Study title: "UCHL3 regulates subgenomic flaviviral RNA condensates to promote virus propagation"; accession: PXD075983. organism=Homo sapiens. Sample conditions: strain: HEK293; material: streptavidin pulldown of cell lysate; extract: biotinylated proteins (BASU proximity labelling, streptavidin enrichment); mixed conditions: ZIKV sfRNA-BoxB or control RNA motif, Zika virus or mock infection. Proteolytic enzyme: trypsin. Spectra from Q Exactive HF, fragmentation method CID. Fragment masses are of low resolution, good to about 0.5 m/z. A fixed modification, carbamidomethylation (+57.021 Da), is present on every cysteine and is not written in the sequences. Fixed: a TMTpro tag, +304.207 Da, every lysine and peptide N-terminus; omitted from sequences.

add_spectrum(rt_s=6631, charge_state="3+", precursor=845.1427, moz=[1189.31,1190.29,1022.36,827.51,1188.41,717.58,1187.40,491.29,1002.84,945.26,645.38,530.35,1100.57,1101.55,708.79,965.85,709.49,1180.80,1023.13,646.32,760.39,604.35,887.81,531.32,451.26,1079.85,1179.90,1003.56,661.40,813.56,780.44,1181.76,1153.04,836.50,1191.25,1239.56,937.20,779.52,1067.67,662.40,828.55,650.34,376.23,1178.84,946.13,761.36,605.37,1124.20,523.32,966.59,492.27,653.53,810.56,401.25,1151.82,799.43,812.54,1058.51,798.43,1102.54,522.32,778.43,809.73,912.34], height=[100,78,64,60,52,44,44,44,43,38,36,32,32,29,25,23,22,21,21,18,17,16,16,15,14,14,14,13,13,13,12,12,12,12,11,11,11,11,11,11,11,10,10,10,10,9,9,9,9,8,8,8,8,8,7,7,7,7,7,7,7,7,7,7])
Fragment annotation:
mz,ion
376.23,b1
401.25,y3
491.29,b2
492.27,b2 isotope
530.35,y4
531.32,y4 isotope
604.35,b3
645.38,y5
646.32,y5 isotope
653.53,y8²⁺
661.40,b4
717.58,y9²⁺
760.39,y6
761.36,y6 isotope
887.81,b11²⁺
937.20,y13²⁺
945.26,b12²⁺
965.85,y14²⁺
1002.84,b13²⁺
1022.36,y15²⁺
1079.85,y16²⁺
1100.57,b8
Candidates, best first:
1. ADIGPNLDQLKDDEILR (0.99)
Formula: C98[13C]14H187N25[15N]4O36 | Precursor error: +0.7 ppm | Explained intensity: 41% | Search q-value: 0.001 | Source protein: DNA excision repair protein ERCC-6-like (ERCC6L, Q2NKX8) | Location: 875-891 | Stretches of unproven order: P5-D8, L10-K11, I15-R17